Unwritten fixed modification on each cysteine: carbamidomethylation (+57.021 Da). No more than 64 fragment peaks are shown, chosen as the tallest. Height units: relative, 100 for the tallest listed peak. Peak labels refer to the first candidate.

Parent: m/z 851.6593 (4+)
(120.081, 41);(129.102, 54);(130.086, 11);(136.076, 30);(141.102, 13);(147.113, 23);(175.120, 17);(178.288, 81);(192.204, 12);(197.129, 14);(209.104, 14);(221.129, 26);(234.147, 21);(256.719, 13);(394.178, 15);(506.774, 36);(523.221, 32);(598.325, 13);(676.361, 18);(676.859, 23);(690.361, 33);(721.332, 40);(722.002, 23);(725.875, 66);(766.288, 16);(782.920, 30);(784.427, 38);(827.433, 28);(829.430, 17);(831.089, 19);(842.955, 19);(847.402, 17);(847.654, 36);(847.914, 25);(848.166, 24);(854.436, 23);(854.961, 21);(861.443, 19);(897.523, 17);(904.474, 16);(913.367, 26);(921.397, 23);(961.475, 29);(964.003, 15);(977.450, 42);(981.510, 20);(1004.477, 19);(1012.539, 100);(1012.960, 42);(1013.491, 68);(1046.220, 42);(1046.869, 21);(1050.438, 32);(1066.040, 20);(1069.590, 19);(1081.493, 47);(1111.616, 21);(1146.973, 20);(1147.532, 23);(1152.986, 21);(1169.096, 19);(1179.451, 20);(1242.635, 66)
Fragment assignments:
120.08 → imm(F)
129.10 → y1-H2O
130.09 → y1-NH3
136.08 → imm(Y)
147.11 → y1
209.10 → internal HA
234.15 → y2
394.18 → y3
506.77 → b9(2+)
523.22 → y4
598.33 → b5
690.36 → b12(2+)
721.33 → y17(3+)
725.88 → b13(2+)
784.43 → b7
831.09 → b21(3+)
847.40 → precursor-NH3(4+)
847.65 → precursor-NH3(4+) 13C
854.96 → b15-H2O(2+)
897.52 → b8
913.37 → y7
977.45 → y15(2+)
1012.54 → b9
1012.96 → y16(2+)
1050.44 → y8
1081.49 → y17(2+)
1111.62 → b10
1169.10 → b20-NH3(2+)
1179.45 → y9
1242.64 → b11
Peptide matches:
* VIRNDSVLDVMHAIYQQNKEHFQDECSK (0.99)
Modified residues: only the fixed ones
Molecular formula: C145H227N43O48S2
Monoisotopic mass: 3402.6085 Da
Mass error: -0.1 ppm
Explained intensity: 56%
Cleavages seen: 15 of 27
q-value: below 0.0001
Protein's organism: Mus musculus
Precursor neutral mass: 3402.608 Da

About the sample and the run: Species: Mus musculus. Sample conditions: material: chromatoid body from testis; genotype: control (Smg6 floxed, Ngn3-Cre negative); extract: DDX4 immunoprecipitation (chromatoid body isolation). Protein digestion was performed with trypsin. For these measurements the instrument was LTQ Orbitrap Elite and fragmentation was done by HCD.